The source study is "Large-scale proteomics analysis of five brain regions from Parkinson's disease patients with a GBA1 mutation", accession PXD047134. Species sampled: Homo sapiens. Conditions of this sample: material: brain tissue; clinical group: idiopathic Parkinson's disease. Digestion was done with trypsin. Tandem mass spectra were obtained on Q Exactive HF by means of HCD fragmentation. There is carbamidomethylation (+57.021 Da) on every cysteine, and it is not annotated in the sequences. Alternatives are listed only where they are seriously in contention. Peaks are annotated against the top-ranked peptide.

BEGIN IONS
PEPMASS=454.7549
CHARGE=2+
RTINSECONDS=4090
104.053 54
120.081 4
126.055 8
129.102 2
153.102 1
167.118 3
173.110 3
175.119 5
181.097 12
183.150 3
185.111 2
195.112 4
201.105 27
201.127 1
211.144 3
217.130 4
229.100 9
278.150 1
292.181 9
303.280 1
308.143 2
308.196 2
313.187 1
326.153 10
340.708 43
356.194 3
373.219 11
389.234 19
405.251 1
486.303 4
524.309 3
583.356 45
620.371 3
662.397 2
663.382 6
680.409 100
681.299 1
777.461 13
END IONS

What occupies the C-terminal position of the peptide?
R, that is, arginine.

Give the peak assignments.
175.119 y1 +R, 373.219 y3 +PT, 486.303 y4 +L, 583.356 y5 +P, 292.181 y5^2+, 680.409 y6 +P, 340.708 y6^2+, 777.461 y7 +P, 389.234 y7^2+, 229.100 b2 +MP, 326.153 b3 +P, 356.194 y3-NH3, 662.397 y6-H2O, 663.382 y6-NH3, 308.143 b3-H2O, 201.105 a2, 167.118 internal PP-CO, 183.150 internal PL-CO, 195.112 internal PP, 211.144 internal PL, 308.196 internal PPL, 405.251 internal PPPL, 104.053 immonium M

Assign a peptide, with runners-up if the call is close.
MPPPLPTR
Estimated confidence: near certain, 99%

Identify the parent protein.
Glial fibrillary acidic protein (GFAP, P14136), residues 42 to 49.

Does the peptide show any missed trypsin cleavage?
No.

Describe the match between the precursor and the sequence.
From the calculated m/z, 454.7548, an error of +0.3 ppm follows.

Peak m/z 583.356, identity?
The ion observed at m/z 583.356 is y5. It represents the last 5 residues (PLPTR), charge 1+.